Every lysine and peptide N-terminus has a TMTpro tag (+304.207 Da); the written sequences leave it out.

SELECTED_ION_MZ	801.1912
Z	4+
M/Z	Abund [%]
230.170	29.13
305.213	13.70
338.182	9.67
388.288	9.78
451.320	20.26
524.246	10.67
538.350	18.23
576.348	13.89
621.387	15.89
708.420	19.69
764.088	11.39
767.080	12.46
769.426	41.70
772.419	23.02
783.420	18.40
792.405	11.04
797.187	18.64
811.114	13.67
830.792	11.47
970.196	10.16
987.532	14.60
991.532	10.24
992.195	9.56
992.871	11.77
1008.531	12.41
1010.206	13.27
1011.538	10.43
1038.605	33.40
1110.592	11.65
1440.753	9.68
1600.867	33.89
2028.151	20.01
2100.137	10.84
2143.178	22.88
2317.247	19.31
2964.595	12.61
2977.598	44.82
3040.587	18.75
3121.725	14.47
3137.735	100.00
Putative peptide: GKEDISQNKDDSSLSM[Oxidation]SK (confidence 90%)
Modified residues: oxidation on M16 | Molecular formula: C110[13C]28H233N27[15N]8O47S | Calculated mass: 3200.7341 Da | Mass error: +0.5 ppm | Intensity explained: 32% | Bonds covered: 8 of 17 | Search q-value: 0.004 | Source protein: Oxysterol-binding protein-related protein 8 (Osbpl8, B9EJ86) | Measured neutral mass: 3200.736 Da
Interpreted peaks: 451.320 [y(1)], 538.350 [y(2)], 772.419 [y(4)], 1038.605 [b(4)], 576.348 [b(5)^2+], 2028.151 [b(10)], 2143.178 [b(11)], 2317.247 [b(13)], 621.387 [y(3)-CH4SO], 708.420 [y(4)-CH4SO], 1110.592 [y(8)-CH4SO], 2100.137 [y(14)-CH4SO], 305.213 [cleaved tag]

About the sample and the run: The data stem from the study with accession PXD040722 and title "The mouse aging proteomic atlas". The material is from Mus musculus. The protease here was trypsin. The experiment used Orbitrap Fusion Lumos as its mass spectrometer.